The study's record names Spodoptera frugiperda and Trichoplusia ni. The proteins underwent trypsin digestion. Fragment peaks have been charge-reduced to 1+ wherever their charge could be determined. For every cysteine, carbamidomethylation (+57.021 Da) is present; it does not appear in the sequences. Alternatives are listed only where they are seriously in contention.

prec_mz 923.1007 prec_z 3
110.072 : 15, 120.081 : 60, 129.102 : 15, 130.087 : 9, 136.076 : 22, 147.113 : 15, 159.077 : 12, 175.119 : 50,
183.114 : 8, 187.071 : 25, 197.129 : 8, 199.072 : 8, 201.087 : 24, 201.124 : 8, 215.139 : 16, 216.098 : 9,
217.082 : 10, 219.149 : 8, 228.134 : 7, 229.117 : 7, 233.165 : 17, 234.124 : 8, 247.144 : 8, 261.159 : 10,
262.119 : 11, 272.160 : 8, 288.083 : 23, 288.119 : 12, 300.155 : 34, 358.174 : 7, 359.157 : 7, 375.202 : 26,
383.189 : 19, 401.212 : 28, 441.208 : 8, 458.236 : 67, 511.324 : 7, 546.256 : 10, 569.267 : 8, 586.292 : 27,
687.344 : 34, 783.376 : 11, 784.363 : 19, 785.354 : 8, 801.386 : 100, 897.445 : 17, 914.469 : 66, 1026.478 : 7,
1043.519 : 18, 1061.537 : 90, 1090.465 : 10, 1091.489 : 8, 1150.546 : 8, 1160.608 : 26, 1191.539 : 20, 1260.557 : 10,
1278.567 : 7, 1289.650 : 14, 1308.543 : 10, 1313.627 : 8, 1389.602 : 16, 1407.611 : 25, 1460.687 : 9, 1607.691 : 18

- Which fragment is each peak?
  - 175.119: y1
- 401.212: y3
- 458.236: y4
- 586.292: y5
- 687.344: y6
- 801.386: y7
- 914.469: y8
- 1061.537: y9
- 1160.608: y10
- 1289.650: y11
- 187.071: b2
- 300.155: b3
- 1191.539: b10
- 1278.567: b11
- 1407.611: b12
- 1607.691: b14
- 441.208: y4-NH3
- 569.267: y5-NH3
- 783.376: y7-H2O
- 784.363: y7-NH3
- 897.445: y8-NH3
- 1043.519: y9-H2O
- 383.189: b4-H2O
- 546.256: b5-H2O
- 1260.557: b11-H2O
- 1389.602: b12-H2O
- 159.077: a2
- 272.160: a3
- 197.129: internal IT-H2O
- 199.072: internal SE-H2O
- 201.087: internal EA
- 201.124: internal EV-CO
- 215.139: internal IT
- 216.098: internal NT
- 217.082: internal SE
- 219.149: internal VF-CO
- 228.134: internal LN
- 229.117: internal EV
- 233.165: internal FL-CO
- 247.144: internal VF
- 261.159: internal FL
- 288.119: internal SEA
- 375.202: internal FLN
- 110.072: immonium H
- 120.081: immonium F
- 136.076: immonium Y

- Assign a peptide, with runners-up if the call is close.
  DAITYLM[Oxidation]HETSEAEVFLNTQGPER
Estimated confidence: 0.99
Other possibilities: -

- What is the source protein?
  SFRICE_030327 (SFRICE_030327, A0A2H1WKS7, Spodoptera frugiperda), residues 428 to 451.

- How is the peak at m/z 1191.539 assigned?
  The signal at m/z 1191.539 corresponds to b10, namely the first 10 residues (DAITYLMHET), charge 1+.

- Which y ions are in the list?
  y1, y3, y4, y5, y6, y7, y8, y9, y10 and y11.

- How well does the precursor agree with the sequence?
  theoretical_mz=923.1008; error=-0.1 ppm.